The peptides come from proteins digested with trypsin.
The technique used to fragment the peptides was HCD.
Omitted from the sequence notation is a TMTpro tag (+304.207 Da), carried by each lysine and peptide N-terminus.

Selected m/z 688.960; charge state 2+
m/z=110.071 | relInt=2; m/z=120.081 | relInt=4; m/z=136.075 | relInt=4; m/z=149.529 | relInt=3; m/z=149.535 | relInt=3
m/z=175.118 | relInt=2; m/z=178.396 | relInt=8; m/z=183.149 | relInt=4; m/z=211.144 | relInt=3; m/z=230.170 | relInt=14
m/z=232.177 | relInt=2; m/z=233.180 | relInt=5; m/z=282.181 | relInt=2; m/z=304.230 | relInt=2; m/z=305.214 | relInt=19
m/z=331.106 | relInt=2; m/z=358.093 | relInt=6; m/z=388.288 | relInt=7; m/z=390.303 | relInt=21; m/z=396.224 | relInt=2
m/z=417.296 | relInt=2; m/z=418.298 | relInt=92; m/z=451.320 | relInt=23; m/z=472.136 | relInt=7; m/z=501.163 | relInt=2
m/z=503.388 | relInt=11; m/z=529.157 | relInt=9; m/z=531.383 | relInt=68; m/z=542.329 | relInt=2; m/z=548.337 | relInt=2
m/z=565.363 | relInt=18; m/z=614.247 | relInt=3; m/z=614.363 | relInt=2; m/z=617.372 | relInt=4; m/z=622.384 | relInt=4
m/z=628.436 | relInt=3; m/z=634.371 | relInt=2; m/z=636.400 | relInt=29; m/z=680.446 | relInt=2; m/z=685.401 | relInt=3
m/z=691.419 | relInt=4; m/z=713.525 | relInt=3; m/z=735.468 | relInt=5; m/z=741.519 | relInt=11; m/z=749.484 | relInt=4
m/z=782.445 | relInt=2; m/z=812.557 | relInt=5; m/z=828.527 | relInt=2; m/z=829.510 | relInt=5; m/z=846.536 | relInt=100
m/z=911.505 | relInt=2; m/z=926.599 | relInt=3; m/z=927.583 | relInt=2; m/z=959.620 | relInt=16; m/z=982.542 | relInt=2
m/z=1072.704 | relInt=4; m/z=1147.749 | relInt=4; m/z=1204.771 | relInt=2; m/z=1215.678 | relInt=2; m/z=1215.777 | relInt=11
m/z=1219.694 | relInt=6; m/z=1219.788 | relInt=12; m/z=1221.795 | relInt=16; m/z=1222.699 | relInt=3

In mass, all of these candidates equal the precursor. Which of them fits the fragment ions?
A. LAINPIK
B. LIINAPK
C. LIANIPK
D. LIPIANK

Choose D, LIPIANK.

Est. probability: 99%
Identified fragments: internal IP-CO at 183.149, internal IP at 211.144, internal PIA at 282.181, cleaved tag at 305.214, a1 at 390.303, internal PIAN at 396.224, b1 at 418.298, y1 at 451.320, a2 at 503.388, b2 at 531.383, y2-NH3 at 548.337, y2 at 565.363, b3 at 628.436, y3 at 636.400, precursor-NH3^2 at 680.446, a4 at 713.525, b4 at 741.519, y4 at 749.484, b5 at 812.557, y5-NH3 at 829.510, y5 at 846.536, b6 at 926.599, y6 at 959.620